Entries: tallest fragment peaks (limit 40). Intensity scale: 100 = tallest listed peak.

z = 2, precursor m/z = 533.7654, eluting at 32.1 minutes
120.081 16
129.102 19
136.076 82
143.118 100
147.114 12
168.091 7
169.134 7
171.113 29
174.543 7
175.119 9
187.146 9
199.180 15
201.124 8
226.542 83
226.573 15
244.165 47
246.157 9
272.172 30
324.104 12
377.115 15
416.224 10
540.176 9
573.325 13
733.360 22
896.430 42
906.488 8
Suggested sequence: AVYC[Carbamidomethyl]TDIPK
Chance of being right: 75%
Alternative assignments: AVYC[Carbamidomethyl]TDLPK (25%)
Leucine and isoleucine cannot be told apart here.
Fragment ions for the leading candidate:
120.081 16 ?
129.102 19 y1-H2O
136.076 82 immonium Y
143.118 100 a2
147.114 12 y1
168.091 7 ?
169.134 7 ?
171.113 29 b2
174.543 7 ?
175.119 9 ?
187.146 9 ?
199.180 15 ?
201.124 8 ?
226.542 83 ?
226.573 15 ?
244.165 47 y2
246.157 9 ?
272.172 30 ?
324.104 12 internal-YC[Carbamidomethyl]
377.115 15 internal-C[Carbamidomethyl]TD
416.224 10 ?
540.176 9 internal-YC[Carbamidomethyl]TD
573.325 13 y5
733.360 22 y6
896.430 42 y7
906.488 8 ?

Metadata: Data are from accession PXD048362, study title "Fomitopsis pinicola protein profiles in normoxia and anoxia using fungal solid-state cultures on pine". Taxonomy: Fomitopsis pinicola. Digestion of the proteins employed trypsin. Spectra were acquired on Orbitrap Exploris 480.